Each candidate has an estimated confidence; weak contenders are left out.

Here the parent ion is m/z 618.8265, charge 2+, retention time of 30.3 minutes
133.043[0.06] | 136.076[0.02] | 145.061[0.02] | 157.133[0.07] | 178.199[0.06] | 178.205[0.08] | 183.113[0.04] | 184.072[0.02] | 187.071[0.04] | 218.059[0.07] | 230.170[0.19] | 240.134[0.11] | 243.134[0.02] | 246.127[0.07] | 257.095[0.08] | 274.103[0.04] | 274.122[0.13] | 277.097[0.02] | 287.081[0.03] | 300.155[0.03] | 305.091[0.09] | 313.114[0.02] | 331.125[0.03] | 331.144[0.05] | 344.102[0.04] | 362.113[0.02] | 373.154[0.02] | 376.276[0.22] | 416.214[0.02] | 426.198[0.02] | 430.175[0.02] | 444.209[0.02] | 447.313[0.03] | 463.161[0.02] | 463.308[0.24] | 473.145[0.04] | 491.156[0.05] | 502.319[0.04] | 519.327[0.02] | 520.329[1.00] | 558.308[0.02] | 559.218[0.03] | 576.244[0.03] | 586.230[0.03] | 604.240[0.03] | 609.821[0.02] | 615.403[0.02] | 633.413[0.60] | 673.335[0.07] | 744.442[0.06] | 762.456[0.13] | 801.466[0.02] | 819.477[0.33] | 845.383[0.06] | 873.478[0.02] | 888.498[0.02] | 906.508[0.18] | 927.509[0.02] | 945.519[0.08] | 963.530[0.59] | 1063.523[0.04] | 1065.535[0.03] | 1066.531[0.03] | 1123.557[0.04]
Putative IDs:
- LC[Carbamidomethyl]GSGELGSK[TMT6plex], high
Elemental formula: C48[13C]4H90N13[15N]O18S; Theoretical neutral mass: 1235.6383 Da; Intensity explained: 80%; Bond coverage: 9 of 9; Protein match: ATP-binding cassette sub-family C member 3 (Abcc3, B2RX12); Protein positions: 4-13; Organism: Mus musculus
Fragment annotation: [(376.276, "y1"), (463.308, "y2"), (520.329, "y3"), (633.413, "y4"), (762.456, "y5"), (819.477, "y6"), (906.508, "y7"), (963.530, "y8"), (1123.557, "y9"), (274.122, "b2"), (331.144, "b3"), (604.240, "b6"), (502.319, "y3-H2O"), (615.403, "y4-H2O"), (744.442, "y5-H2O"), (801.466, "y6-H2O"), (888.498, "y7-H2O"), (945.519, "y8-H2O"), (586.230, "b6-H2O"), (246.127, "a2"), (576.244, "a6"), (609.821, "prec-H2O++"), (145.061, "internal GS"), (187.071, "internal GE"), (218.059, "internal C[Carbamidomethyl]G"), (243.134, "internal EL"), (274.103, "internal SGE"), (287.081, "internal C[Carbamidomethyl]GS-H2O"), (300.155, "internal GEL"), (305.091, "internal C[Carbamidomethyl]GS"), (331.125, "internal GSGE"), (362.113, "internal C[Carbamidomethyl]GSG"), (133.043, "C(cam) immonium"), (230.170, "intact tag")]

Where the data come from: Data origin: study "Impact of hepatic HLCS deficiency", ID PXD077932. This sample is of Mus musculus origin. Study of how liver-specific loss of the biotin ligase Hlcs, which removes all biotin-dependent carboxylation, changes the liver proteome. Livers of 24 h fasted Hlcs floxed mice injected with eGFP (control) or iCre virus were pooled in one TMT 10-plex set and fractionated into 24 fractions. Enzyme used for proteolysis: trypsin. Mass spectrometer Orbitrap Fusion Lumos, fragmentation HCD.